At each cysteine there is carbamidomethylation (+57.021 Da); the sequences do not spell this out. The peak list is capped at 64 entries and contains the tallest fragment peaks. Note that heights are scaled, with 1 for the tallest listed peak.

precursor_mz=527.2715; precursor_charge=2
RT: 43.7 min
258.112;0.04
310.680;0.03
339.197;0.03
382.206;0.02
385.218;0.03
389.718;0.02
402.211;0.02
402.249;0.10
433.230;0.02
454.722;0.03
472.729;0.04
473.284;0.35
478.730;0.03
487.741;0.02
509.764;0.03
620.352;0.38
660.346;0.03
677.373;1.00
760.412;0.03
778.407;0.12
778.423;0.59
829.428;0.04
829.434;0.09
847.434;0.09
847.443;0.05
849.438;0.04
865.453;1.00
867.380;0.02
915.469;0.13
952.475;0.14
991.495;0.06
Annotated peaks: y3 402.249, y4 473.284, y5 620.352, y5++ 310.680, y6 677.373, y7 778.423, y7++ 389.718, y8 865.453, y8++ 433.230, y9 952.475, y3-NH3 385.218, y6-NH3 660.346, y7-H2O 760.412, y8-H2O 847.443, b3-H2O 258.112
Top hit: TSSTGFANLR [almost certain, 99%]
Mods: none | Elemental formula: C44H72N14O16 | Calculated monoisotopic mass: 1052.5251 Da | Intensity explained: 82% | Cleavages seen: 7 of 9 | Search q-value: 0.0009 | Source protein: Tail fiber protein (A0A6M4B7C7) | Neutral mass: 1052.528 Da | Termini: one end was not made by the enzyme | Residues whose order the peaks leave open: N8-R10

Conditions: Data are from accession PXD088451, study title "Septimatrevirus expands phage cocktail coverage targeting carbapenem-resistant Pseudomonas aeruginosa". Proteins were digested with trypsin. MS instrument: timsTOF HT.